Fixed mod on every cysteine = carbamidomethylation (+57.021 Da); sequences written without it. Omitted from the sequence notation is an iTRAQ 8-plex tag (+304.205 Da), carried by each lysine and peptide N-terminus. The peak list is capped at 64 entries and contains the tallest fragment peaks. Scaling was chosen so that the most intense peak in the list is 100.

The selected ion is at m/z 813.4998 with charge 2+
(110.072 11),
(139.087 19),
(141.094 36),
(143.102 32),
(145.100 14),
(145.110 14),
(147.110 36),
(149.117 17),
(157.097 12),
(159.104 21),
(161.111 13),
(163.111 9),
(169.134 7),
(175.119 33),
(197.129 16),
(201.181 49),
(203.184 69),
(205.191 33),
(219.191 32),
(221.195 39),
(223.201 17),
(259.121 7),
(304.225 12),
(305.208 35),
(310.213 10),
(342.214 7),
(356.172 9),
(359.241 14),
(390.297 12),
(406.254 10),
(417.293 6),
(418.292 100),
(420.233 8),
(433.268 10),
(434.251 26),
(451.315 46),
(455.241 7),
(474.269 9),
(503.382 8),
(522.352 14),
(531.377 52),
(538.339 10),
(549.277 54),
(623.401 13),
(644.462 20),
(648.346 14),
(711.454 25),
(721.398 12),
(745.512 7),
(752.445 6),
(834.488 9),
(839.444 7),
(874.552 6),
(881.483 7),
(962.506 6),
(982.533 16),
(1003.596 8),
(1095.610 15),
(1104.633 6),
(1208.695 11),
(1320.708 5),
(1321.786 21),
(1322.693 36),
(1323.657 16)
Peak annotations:
* 451.32 = y1
* 522.35 = y2
* 623.40 = y3
* 752.45 = y4
* 881.48 = y5
* 982.53 = y6
* 1095.61 = y7
* 1208.70 = y8
* 418.29 = b1
* 531.38 = b2
* 644.46 = b3
* 745.51 = b4
* 874.55 = b5
* 1003.60 = b6
* 1104.63 = b7
* 390.30 = a1
* 503.38 = a2
Call: LIITEETAK, very strong
Molecular formula: C59[13C]14H128N16[15N]2O22 | Calculated monoisotopic mass: 1624.9861 Da | Error: -0.6 ppm | Intensity explained: 28% | Backbone bonds with an ion: 8 of 8 | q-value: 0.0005 | Observed mass: 1624.985 Da | Stretches of unproven order: none

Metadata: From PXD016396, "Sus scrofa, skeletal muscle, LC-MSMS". The material is from Sus scrofa domesticus. Recorded for this sample: run type: fraction series; strain: Duroc x Landrace x Large White crossbred; material: longissimus dorsi skeletal muscle; multiplexed diets: control (1.31% lysine), lysine deficiency (0.83% lysine), lysine rescue, pooled reference; fraction: 10. Enzymatic digestion was performed using trypsin. The measurements used Orbitrap Fusion as the mass spectrometer and HCD for fragmentation.